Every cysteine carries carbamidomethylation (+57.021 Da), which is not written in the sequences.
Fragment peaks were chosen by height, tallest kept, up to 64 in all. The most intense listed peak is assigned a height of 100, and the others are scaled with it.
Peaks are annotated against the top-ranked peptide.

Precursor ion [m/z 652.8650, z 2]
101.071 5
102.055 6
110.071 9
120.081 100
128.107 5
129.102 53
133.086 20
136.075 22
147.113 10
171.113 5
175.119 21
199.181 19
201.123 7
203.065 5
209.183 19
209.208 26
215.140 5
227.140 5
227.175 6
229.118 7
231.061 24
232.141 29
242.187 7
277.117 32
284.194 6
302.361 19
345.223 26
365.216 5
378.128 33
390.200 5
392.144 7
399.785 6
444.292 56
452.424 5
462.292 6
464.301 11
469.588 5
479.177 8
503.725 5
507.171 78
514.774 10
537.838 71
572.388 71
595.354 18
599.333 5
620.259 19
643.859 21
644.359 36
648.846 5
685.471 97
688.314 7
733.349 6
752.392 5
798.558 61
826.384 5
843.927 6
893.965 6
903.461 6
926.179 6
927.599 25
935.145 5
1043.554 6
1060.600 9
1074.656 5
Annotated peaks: y1 (175.119) | y2 (232.141) | y3 (345.223) | y4 (444.292) | y5 (572.388) | y6 (685.471) | y7 (798.558) | y7^2+ (399.785) | y8 (927.599) | y8^2+ (464.301) | y9 (1074.656) | y9^2+ (537.838) | y10^2+ (595.354) | b2 (231.061) | b3 (378.128) | b4 (507.171) | b5 (620.259) | b6 (733.349) | a2 (203.065) | a4 (479.177) | precursor-18^2+ (643.859) | precursor-17^2+ (644.359) | internal IG (171.113) | internal IL-28 (199.181) | internal IL (227.175) | internal LK (242.187) | internal FE (277.117) | internal FEI (390.200) | internal DFE (392.144) | E immonium (102.055) | F immonium (120.081)
Best candidate: DDFEILKVIGR
Est. probability: 99%
Formula: C59H97N15O18
Backbone bonds with an ion: 10 of 10
Residues whose order the peaks leave open: none

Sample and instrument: Sample species: Homo sapiens. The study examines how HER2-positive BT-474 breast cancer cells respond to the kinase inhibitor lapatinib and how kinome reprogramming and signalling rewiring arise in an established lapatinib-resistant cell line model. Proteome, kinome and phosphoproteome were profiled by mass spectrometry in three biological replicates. Experimental condition: material: cultured breast cancer cells. Proteolytic enzyme: trypsin. Note that fragmentation was by HCD.